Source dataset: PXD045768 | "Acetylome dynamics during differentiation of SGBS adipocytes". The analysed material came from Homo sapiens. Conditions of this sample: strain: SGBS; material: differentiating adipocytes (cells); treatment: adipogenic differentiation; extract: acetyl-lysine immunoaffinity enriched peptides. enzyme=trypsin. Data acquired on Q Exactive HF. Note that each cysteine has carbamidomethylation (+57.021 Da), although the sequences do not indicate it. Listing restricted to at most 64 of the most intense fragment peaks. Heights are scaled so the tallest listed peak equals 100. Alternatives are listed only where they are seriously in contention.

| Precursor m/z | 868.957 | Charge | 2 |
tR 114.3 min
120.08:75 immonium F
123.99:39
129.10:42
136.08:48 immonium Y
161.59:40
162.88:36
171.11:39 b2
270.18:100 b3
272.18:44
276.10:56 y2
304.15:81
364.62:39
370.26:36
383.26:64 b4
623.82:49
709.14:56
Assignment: GLVLIAFSQYLQQCP
ID confidence: moderate, 70%
Competing matches: -
Precursor neutral mass: 1735.899 Da